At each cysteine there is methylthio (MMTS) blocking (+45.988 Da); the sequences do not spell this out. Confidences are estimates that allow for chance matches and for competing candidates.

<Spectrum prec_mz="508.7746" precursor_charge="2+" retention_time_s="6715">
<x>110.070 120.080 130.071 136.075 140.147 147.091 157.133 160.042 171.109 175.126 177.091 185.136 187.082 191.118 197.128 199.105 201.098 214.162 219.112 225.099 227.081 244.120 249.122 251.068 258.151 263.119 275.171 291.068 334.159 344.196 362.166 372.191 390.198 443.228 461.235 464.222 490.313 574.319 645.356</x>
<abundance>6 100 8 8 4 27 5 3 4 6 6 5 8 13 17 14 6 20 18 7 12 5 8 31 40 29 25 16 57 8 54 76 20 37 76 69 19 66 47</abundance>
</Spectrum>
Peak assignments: immonium F at 120.080, b3 at 372.191, y4 at 461.235, y5 at 574.319, y6 at 645.356, b4 at 443.228, y2 at 275.171, y3 at 390.198, FA internal at 219.112, a2 at 197.128, FA-CO internal at 191.118, a3 at 344.196
Best match: [-17.0265]-QIFALADQK
Confidence: 50%
Also possible: [-17.0265]-QLFALADQK (prob. 50%)
The I/L forms fit the peaks equally well.

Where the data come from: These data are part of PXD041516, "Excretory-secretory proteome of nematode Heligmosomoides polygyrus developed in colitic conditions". The sample analysed here came from Heligmosomoides polygyrus bakeri. Sample details: material: excretory-secretory products; time: L4 stage (6 days post infection). Peptides were generated by digestion with trypsin. Run on LTQ Orbitrap Elite.